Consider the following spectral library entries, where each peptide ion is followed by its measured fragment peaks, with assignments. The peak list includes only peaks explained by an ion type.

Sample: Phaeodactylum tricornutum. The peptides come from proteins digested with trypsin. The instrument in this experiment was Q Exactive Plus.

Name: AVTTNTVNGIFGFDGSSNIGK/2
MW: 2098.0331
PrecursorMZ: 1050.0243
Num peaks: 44
147.11 197 y1
171.11 268 b2
183.11 65 internal-VT-H2O
187.11 57 y2-NH3
198.09 91 internal-TN-H2O
200.14 89 internal-NI-CO
201.12 185 internal-VT
204.13 385 y2
216.10 250 internal-TN
228.13 185 internal-NI
244.17 59 a3
254.15 216 b3-H2O
272.16 201 b3
285.16 57 internal-NGI
297.16 66 internal-NTV-H2O
299.14 167 internal-TTN-H2O
315.17 61 internal-NTV
317.15 82 internal-TTN
317.22 196 y3
355.20 82 b4-H2O
418.19 56 internal-TTNT
431.27 163 y4
518.30 285 y5
570.29 263 b6-H2O
588.30 202 b6
605.33 88 y6
644.34 65 y7-H2O
662.34 626 y7
669.36 84 b7-H2O
670.34 57 b7-NH3
777.37 373 y8
841.41 63 b9-NH3
858.43 57 b9
924.44 85 y9
981.46 722 y10
1128.53 999 y11
1241.60 89 y12
1298.64 448 y13
1395.67 207 y14-NH3
1412.67 559 y14
1476.73 202 b15-H2O
1494.72 62 b15
1511.75 193 y15
1612.80 175 y16
Est. probability: 99%

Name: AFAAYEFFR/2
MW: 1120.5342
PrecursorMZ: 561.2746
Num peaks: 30
84.04 62 immonium E-H2O
102.06 46 immonium E
112.09 12 immonium R-NH3
115.09 55 internal-AA-CO
120.08 999 immonium F
136.08 375 immonium Y
143.08 34 internal-AA
158.09 40 y1-NH3
175.12 195 y1
191.12 700 a2
207.11 32 internal-AY-CO
219.11 409 b2
235.11 28 internal-AY
265.12 11 internal-YE-CO
267.15 27 internal-FF-CO
290.15 192 b3
293.11 39 internal-YE
295.14 14 internal-FF
305.16 60 y2-NH3
306.14 28 internal-AAY
322.19 39 y2
364.15 27 internal-AYE
435.19 23 internal-AAYE
452.23 39 y7++
469.25 123 y3
580.29 11 y4-H2O
598.30 99 y4
761.36 234 y5
832.40 255 y6
903.43 393 y7
Est. probability: 99%

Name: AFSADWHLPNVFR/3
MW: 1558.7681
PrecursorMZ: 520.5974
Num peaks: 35
110.07 175 immonium H
120.08 999 immonium F
131.08 21 internal-SA-CO
158.09 26 y1-NH3
159.08 44 internal-SA
159.09 171 immonium W
175.12 110 y1
183.15 27 internal-LP-CO
191.12 449 a2
207.11 24 internal-FS-CO
211.14 10 internal-LP
212.10 31 internal-PN
217.10 10 internal-FS-H2O
219.11 89 b2
223.15 41 internal-HL-CO
235.11 45 internal-FS
251.15 70 internal-HL
274.10 41 internal-SAD
296.15 11 internal-WH-CO
305.16 28 y2-NH3
311.17 36 internal-PNV
322.19 34 y2
324.14 78 internal-WH
437.23 26 internal-WHL
439.17 58 internal-DWH
441.74 46 y7++
510.21 12 internal-ADWH
526.27 23 y8-NH3++
534.79 23 y8++
535.30 39 y4
615.32 32 y5-NH3
632.35 542 y5
671.34 53 y11++
745.43 252 y6
882.49 109 y7
Est. probability: 99%

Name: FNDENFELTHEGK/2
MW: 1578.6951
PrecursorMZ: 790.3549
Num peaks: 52
110.07 106 immonium H
120.08 999 immonium F
129.10 173 y1-H2O
130.09 56 y1-NH3
147.11 76 y1
186.12 21 y2-H2O
187.11 28 y2-NH3
202.08 29 internal-ND-CO
204.13 171 y2
226.08 14 internal-EN-H2O
230.08 87 internal-ND
234.12 71 a2
239.11 59 internal-TH
244.09 34 internal-EN
262.12 250 b2
267.11 92 internal-HE
277.12 32 internal-FE
315.17 115 y3-H2O
324.13 24 internal-HEG
333.18 118 y3
341.11 25 internal-NDE-H2O
359.12 100 internal-NDE
368.16 77 internal-THE
377.14 144 b3
391.16 24 internal-ENF
452.23 47 y4-H2O
470.24 280 y4
478.19 38 a4
481.24 54 internal-ELTH
488.18 20 b4-H2O
489.16 21 b4-NH3
506.19 46 b4
553.27 34 y5-H2O
571.28 260 y5
603.20 47 b5-NH3
620.23 27 b5
659.80 14 y11++
666.36 24 y6-H2O
684.37 181 y6
750.27 25 b6-NH3
795.40 67 y7-H2O
813.41 194 y7
960.48 155 y8
1056.51 14 y9-H2O
1057.50 38 y9-NH3
1074.52 165 y9
1185.55 32 y10-H2O
1186.54 33 y10-NH3
1203.56 72 y10
1301.58 24 y11-NH3
1318.59 118 y11
1432.63 14 y12
Est. probability: 99%